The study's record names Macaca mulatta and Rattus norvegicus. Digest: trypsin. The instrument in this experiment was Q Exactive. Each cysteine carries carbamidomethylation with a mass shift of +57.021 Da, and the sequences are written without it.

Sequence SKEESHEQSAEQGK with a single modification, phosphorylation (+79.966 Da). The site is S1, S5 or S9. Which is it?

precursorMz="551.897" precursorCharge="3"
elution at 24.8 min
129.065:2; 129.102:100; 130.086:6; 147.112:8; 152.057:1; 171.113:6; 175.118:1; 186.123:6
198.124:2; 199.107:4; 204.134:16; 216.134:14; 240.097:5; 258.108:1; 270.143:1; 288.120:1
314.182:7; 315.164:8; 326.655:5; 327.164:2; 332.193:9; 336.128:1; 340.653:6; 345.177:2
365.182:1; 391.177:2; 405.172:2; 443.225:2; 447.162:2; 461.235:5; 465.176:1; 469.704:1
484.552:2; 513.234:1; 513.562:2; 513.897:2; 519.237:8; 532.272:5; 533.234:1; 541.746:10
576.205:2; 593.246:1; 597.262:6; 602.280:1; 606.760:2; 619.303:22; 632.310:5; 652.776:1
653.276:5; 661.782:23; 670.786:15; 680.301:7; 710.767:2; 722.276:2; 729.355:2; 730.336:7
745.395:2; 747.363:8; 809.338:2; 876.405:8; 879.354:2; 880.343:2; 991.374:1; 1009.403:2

Site = S5; peptide = SKEES[Phospho]HEQSAEQGK. Take b2 at 216.134 and b3 at 345.177: this evidence fits S5 and not S1. A fit to y6 at 619.303, y7 at 747.363 and y8 at 876.405 is obtained with S5 and not with S9.

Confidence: 99%
Marked peaks: 147.112 = y1, 204.134 = y2, 332.193 = y3, 461.235 = y4, 532.272 = y5, 619.303 = y6, 747.363 = y7, 876.405 = y8, 216.134 = b2, 345.177 = b3, 129.102 = y1-H2O, 130.086 = y1-NH3, 186.123 = y2-H2O, 314.182 = y3-H2O, 315.164 = y3-NH3, 443.225 = y4-H2O, 602.280 = y6-NH3, 729.355 = y7-H2O, 730.336 = y7-NH3, 365.182 = y7-H2O^2, 541.746 = y10-H3PO4^2, 670.786 = y12-H3PO4^2, 710.767 = y12-H2O^2, 198.124 = b2-H2O, 199.107 = b2-NH3, 327.164 = b3-H2O, 680.301 = b6-H3PO4, 340.653 = b6-H3PO4^2, 809.338 = b7-H3PO4, 405.172 = b7-H3PO4^2, 519.237 = prec-H3PO4^3, 240.097 = internal EQ-H2O, 258.108 = internal EQ, 288.120 = internal SAE